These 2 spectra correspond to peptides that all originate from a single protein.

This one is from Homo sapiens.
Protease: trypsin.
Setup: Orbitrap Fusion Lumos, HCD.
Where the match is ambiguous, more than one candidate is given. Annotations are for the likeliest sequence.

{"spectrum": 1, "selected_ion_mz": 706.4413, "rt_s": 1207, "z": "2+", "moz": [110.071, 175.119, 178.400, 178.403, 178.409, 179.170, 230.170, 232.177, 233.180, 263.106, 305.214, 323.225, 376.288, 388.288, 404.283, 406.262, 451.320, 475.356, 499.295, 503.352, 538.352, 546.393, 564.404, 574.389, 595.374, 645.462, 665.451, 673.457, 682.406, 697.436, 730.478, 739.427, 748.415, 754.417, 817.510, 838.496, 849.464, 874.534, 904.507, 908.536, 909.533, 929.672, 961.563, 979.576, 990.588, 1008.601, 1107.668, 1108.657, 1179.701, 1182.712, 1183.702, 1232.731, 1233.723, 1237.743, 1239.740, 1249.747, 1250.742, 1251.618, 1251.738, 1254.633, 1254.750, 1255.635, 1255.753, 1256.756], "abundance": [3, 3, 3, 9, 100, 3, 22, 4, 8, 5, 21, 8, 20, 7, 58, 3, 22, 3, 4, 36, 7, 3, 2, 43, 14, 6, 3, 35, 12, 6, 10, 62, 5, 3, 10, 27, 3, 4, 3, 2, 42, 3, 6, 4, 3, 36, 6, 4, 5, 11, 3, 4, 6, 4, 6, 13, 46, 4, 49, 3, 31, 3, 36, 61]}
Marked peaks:
y5	739.43
b1	404.28
b3	574.39
y7	909.53
b2	503.35
y8	1008.60
b4	673.46
y6	838.50
y1	451.32
whole tag	305.21
a1	376.29
y3	595.37
y4	682.41
b6	817.51
b5	730.48
y2	538.35
b8	961.56
parent-H2O²⁺	697.44
a4	645.46
b7	874.53
a3	546.39
a2	475.36
y8-H2O	990.59
Sequence: [+304.2071]-VVAVGSGSK[+304.2071], probability 0.99

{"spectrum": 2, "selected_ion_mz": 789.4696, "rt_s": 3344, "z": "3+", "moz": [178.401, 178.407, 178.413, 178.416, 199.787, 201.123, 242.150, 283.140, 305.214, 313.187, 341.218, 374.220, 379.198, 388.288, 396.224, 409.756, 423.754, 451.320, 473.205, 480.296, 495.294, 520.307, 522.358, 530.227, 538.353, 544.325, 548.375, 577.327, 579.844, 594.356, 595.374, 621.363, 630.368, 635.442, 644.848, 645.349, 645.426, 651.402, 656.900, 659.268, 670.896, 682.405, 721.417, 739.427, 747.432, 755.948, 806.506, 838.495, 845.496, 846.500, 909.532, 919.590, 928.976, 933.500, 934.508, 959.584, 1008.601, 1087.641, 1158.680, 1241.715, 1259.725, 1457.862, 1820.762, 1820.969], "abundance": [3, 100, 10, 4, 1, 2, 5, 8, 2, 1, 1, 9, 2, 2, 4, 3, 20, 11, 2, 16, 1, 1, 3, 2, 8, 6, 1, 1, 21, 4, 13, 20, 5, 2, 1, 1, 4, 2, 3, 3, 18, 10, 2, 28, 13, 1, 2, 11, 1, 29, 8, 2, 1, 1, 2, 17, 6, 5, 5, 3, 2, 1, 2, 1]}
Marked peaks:
b5	846.50
y5	739.43
b8²⁺	579.84
b5²⁺	423.75
b9-H2O²⁺	621.36
b10-H2O²⁺	670.90
b6	959.58
b6²⁺	480.30
y3	595.37
b4	747.43
y1	451.32
y6	838.50
y4	682.41
b4²⁺	374.22
y2	538.35
y7	909.53
b7²⁺	544.33
y8	1008.60
b7	1087.64
internal-LQ	242.15
b9²⁺	630.37
b8	1158.68
b9-H2O	1241.72
y5-H2O	721.42
b9	1259.73
whole tag	305.21
internal-TV	201.12
b12-H2O²⁺	755.95
b3	577.33
internal-VLQ	341.22
internal-LQA	313.19
b2	520.31
b11	1457.86
Sequence: [+304.2071]-SQGK[+42.0106]VLQATVVAVGSGSK[+304.2071], probability 0.90

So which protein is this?
10 kDa heat shock protein, mitochondrial (HSPE1, P61604).

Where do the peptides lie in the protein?
SQGKVLQATVVAVGSGSK (37-54), VVAVGSGSK (46-54).

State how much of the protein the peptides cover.
18% (18 of 102 residues).